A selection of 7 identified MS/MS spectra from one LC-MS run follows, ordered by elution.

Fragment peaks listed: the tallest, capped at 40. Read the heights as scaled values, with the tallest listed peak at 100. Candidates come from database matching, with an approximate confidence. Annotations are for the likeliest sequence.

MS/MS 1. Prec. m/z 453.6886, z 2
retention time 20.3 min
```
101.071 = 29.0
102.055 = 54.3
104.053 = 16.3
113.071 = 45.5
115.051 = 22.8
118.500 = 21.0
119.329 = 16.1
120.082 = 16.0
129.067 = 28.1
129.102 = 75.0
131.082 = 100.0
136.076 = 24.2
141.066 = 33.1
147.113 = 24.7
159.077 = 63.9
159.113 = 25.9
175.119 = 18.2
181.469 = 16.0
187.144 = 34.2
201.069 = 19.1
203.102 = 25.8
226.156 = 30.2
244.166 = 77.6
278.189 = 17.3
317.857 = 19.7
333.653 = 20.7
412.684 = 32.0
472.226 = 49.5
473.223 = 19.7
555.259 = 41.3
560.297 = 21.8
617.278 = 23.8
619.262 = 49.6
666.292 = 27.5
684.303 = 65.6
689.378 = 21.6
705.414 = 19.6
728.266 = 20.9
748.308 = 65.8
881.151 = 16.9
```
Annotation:
m/z 102.055: imm E
m/z 104.053: imm M
m/z 129.102: y1-H2O
m/z 131.082: a2
m/z 141.066: b2-H2O
m/z 147.113: y1
m/z 159.077: b2
m/z 226.156: y2-H2O
m/z 244.166: y2
m/z 472.226: y3
m/z 555.259: y4-CH4SO
m/z 619.262: y4
m/z 684.303: y5-CH4SO
m/z 748.308: y5
What it could be:
  GTEM[+15.9949]C[+125.0477]PK: 90%
From protein: Pre-mRNA-processing factor 6 (PRPF6, O94906)
Observed mass: 905.363 Da

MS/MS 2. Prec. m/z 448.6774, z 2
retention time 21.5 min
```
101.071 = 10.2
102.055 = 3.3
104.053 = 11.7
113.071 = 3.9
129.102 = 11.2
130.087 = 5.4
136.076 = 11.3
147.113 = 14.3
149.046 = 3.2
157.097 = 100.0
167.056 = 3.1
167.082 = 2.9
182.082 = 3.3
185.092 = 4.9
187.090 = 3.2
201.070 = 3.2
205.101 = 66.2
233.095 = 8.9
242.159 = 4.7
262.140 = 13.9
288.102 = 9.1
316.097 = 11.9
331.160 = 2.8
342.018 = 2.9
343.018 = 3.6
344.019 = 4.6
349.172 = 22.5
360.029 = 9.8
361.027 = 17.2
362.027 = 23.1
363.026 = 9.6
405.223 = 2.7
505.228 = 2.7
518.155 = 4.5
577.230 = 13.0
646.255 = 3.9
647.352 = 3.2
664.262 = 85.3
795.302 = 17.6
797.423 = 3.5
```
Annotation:
m/z 104.053: imm M
m/z 129.102: y1-H2O
m/z 130.087: y1-NH3
m/z 147.113: y1
m/z 205.101: a2
m/z 233.095: b2
m/z 262.140: y2
m/z 288.102: int SC[+125.0477]-CO
m/z 316.097: int SC[+125.0477]
m/z 331.160: y3-H2O
m/z 349.172: y3
m/z 518.155: int SC[+125.0477]SD
m/z 577.230: y4
m/z 646.255: y5-H2O
m/z 664.262: y5
m/z 795.302: y6
What it could be:
  TMSC[+125.0477]SDK: 90%
Observed mass: 895.340 Da

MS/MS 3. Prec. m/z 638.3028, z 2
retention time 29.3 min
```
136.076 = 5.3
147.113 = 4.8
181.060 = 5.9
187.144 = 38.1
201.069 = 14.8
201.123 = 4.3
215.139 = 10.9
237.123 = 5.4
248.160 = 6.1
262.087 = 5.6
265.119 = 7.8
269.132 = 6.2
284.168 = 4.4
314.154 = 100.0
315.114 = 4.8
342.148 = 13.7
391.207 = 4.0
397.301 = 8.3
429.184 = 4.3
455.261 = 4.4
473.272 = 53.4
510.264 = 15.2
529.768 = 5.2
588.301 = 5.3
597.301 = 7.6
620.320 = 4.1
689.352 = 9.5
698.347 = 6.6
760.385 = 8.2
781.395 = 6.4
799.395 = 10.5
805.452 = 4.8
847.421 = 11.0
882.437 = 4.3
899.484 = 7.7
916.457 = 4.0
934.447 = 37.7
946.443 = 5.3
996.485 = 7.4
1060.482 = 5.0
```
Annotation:
m/z 147.113: y1
m/z 201.069: a1
m/z 201.123: int LS
m/z 248.160: y2
m/z 314.154: a2
m/z 342.148: b2
m/z 429.184: b3
m/z 455.261: y4-H2O
m/z 473.272: y4
m/z 588.301: y5
m/z 689.352: y6
m/z 760.385: y7
m/z 847.421: y8
m/z 934.447: y9
What it could be:
  C[+125.0477]LSSATDPQTK: 90%
From protein: Protein transport protein Sec31A (SEC31A, O94979)
Observed mass: 1274.591 Da

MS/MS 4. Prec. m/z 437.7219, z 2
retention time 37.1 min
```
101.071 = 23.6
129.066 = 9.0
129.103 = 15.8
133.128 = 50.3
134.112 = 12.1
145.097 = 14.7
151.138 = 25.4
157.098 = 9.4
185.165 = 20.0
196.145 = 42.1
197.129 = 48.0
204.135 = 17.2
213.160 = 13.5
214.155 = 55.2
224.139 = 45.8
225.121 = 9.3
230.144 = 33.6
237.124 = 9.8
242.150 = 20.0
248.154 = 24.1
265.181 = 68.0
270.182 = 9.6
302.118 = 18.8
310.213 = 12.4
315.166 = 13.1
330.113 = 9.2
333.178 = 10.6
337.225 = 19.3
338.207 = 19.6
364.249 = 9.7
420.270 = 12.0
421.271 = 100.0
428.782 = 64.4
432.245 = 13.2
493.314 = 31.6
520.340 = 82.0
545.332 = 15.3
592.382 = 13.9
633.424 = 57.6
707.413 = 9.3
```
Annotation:
m/z 129.103: y1-H2O
m/z 204.135: y2
m/z 302.118: a2
m/z 315.166: y3-H2O
m/z 330.113: b2
m/z 333.178: y3
m/z 432.245: y4
m/z 545.332: y5
What it could be:
  TC[+125.0477]IVEGK: 90%
From protein: Transcription factor SOX-13 (SOX13, Q9UN79)
Observed mass: 873.429 Da

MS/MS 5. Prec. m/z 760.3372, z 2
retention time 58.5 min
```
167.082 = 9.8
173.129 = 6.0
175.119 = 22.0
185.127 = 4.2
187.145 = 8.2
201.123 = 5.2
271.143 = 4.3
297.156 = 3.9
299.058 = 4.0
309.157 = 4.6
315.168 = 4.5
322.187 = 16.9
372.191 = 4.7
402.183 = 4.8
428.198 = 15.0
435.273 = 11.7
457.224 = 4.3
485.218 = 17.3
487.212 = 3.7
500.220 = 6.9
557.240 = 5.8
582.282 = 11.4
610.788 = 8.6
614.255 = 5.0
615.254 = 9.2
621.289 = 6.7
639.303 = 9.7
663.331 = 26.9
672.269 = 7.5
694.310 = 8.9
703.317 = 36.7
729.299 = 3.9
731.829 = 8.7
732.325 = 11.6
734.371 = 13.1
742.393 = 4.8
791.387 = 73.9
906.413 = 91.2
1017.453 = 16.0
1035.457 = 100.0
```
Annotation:
m/z 175.119: y1
m/z 322.187: y2
m/z 372.191: int K[+114.0429]E
m/z 435.273: y3
m/z 457.224: a3
m/z 485.218: b3
m/z 487.212: int K[+114.0429]ED
m/z 614.255: b4
m/z 639.303: y9++
m/z 663.331: y4
m/z 729.299: b5
m/z 734.371: y5
m/z 791.387: y6
m/z 906.413: y7
m/z 1017.453: y8-H2O
m/z 1035.457: y8
What it could be:
  [-17.0265]-QMK[+114.0429]EDGAC[+125.0477]LFR: 90%
From protein: OTU domain-containing protein 5 (OTUD5, Q96G74)
Observed mass: 1518.660 Da

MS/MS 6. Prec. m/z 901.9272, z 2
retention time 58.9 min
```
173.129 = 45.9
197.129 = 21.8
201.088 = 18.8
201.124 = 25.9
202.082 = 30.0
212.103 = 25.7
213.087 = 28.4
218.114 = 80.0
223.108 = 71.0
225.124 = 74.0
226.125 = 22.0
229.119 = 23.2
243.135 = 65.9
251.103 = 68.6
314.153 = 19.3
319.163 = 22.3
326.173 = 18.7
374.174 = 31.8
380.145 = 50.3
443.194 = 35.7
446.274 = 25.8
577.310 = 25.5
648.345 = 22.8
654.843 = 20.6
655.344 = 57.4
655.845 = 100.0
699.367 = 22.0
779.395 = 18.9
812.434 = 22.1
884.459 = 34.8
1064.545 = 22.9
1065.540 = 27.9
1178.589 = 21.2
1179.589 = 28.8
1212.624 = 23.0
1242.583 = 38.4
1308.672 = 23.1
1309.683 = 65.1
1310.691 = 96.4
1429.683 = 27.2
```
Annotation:
m/z 201.088: y2-NH3
m/z 202.082: b2
m/z 218.114: y2
m/z 319.163: y3
m/z 1242.583: b9
What it could be:
  NSETK[+114.0429]NLC[+125.0477]LLETAQ: 90%
From protein: Chemerin-like receptor 2 (CMKLR2, P46091)
Observed mass: 1801.840 Da

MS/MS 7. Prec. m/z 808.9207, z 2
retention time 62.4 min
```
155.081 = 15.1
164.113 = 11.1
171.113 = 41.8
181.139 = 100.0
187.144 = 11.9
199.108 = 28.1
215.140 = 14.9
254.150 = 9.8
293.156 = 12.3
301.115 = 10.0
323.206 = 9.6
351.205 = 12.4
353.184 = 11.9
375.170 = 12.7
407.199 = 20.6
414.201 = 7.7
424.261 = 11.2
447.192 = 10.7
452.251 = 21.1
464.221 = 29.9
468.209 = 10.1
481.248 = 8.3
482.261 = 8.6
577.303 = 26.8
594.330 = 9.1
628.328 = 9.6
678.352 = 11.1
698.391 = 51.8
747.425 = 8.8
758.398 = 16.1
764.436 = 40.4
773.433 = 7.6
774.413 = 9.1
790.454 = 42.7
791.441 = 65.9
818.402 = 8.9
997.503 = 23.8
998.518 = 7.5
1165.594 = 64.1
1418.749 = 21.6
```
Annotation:
m/z 171.113: a2
m/z 199.108: b2
m/z 254.150: int PGV
m/z 351.205: int PPGV
m/z 353.184: b4
m/z 375.170: y2
m/z 452.251: b5
m/z 468.209: int PAPSD
m/z 698.391: y5
m/z 758.398: y14++
m/z 997.503: y8
m/z 1165.594: y10
m/z 1418.749: y13
What it could be:
  TPPGVPAPSDPLLC[+125.0477]K: 90%
From protein: RNA-binding motif, single-stranded-interacting protein 2 (RBMS2, Q15434)
Observed mass: 1615.827 Da

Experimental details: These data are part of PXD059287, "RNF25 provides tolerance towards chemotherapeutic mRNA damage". The sample comes from Homo sapiens. Conditions of this sample: strain: HAP1; material: cells; dose: 5 µM; time: 4 hours; extract: diGly (ubiquitin remnant) peptide enrichment. The digestion used trypsin. Instrument = Q Exactive Plus; fragmentation = HCD.